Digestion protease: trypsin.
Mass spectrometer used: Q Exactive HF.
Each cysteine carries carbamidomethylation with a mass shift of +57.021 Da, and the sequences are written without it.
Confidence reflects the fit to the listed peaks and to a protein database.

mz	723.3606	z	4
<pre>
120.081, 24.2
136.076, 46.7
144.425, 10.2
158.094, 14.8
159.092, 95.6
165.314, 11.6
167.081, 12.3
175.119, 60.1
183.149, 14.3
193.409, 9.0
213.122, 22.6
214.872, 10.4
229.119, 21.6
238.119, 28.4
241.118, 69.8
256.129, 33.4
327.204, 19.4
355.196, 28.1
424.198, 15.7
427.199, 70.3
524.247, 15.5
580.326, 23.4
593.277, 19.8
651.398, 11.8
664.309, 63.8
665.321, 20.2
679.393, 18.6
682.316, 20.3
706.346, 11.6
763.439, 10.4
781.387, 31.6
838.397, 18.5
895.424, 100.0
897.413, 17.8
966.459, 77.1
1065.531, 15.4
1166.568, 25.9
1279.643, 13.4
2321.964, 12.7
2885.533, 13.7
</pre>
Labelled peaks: 175.119 is y1 +R; 838.397 is y7; 895.424 is y8 +G; 966.459 is y9 +A; 1065.531 is y10 +V; 1166.568 is y11 +T; 1279.643 is y12 +L; 241.118 is b2 +(+26)-VD; 427.199 is b3 +W; 524.247 is b4 +P; 682.316 is b6 +SA; 781.387 is b7 +V; 158.094 is y1-NH3; 706.346 is y6-NH3; 593.277 is b5-H2O; 664.309 is b6-H2O; 213.122 is a2; 229.119 is int. VE; 238.119 is int. PSA-H2O; 256.129 is int. PSA; 355.196 is int. PSAV; 136.076 is imm Y; 159.092 is imm W
Candidate peptides:
#1 (+26)-VDWPSAVVEGGSSGSGLLTVAGDGSYQLR 40%
#2 other 60%